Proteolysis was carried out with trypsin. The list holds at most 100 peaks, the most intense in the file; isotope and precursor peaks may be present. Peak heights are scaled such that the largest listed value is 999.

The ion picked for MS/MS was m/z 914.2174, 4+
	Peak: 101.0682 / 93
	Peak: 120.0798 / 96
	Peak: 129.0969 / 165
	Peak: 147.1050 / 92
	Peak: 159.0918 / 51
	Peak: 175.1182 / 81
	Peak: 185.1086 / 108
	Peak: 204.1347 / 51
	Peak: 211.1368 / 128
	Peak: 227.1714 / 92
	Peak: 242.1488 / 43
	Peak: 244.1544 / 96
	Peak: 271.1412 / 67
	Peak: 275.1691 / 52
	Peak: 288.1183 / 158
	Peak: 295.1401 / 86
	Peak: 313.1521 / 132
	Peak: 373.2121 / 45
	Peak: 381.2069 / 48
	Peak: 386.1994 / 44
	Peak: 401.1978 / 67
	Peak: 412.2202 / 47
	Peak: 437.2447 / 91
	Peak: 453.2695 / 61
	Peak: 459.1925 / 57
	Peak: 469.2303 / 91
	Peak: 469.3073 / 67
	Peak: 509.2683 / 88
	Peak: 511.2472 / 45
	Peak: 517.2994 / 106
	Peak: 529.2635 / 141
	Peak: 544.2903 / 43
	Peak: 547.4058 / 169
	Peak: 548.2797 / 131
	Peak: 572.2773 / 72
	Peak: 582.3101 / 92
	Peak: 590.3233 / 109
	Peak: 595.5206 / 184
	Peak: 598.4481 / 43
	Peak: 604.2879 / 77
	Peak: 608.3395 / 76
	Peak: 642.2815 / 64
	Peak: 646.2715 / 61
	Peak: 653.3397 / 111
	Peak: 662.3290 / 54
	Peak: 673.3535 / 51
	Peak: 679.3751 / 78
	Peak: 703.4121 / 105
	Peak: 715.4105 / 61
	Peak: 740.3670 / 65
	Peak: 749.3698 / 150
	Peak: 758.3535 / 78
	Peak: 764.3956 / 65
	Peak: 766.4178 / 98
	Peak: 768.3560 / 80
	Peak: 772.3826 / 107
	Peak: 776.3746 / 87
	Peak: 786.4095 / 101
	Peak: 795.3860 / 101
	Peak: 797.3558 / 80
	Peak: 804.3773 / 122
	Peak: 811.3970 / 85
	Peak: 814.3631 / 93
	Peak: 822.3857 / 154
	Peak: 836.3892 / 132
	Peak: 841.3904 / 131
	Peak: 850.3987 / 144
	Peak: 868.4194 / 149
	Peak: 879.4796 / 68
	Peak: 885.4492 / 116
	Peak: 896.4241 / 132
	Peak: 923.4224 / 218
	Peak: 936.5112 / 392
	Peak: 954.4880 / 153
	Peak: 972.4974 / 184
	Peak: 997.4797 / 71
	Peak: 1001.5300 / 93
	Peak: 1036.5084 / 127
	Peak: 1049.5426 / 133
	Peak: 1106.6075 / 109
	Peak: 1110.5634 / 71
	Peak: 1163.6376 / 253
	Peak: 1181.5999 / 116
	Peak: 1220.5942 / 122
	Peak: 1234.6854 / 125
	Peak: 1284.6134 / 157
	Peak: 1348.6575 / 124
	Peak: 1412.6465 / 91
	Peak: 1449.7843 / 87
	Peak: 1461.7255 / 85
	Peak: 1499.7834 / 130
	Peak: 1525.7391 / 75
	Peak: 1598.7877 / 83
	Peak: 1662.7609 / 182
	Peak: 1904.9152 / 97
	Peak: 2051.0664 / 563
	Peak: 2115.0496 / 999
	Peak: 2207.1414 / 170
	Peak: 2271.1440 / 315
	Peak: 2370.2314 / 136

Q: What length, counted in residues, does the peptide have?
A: It has 34 residues.

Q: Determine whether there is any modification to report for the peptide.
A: Yes: oxidation on M25.

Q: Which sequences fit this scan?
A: LISNASGELSPSQVGVPIIEHLQTM[Oxidation]LSSSNPFER
Confidence: very high, 99%

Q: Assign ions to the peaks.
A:
175.12 → y1
548.28 → y4
662.33 → y5
749.37 → y6
836.39 → y7
923.42 → y8
1036.51 → y9
1284.61 → y11
1412.65 → y12
1525.74 → y13
1662.76 → y14
896.42 → y15 2+
1904.92 → y16
2115.05 → y18
2271.14 → y20
227.17 → b2
772.38 → b8
972.50 → b10
2370.23 → b23
1220.59 → y11-CH4SO
1461.73 → y13-CH4SO
1598.79 → y14-CH4SO
2051.07 → y18-CH4SO
2207.14 → y20-CH4SO
954.49 → b10-H2O
295.14 → int(PSQ-H2O)
313.15 → int(PSQ)
412.22 → int(PSQV)
453.27 → int(PIIE)
703.41 → int(PIIEHL)
120.08 → Imm-F
Likely co-fragmented peptide: TADLQPGQWIAISGAAGGLGSLAVQYAK, 3+, precursor 915.15. Ions: b3 288.12, y4 509.27, b5 529.26, y5 608.34, y6 679.38, b8 811.40, y9 936.51, b9 997.48, b10 1110.56, y12 1163.64, b11 1181.60, y13 1234.69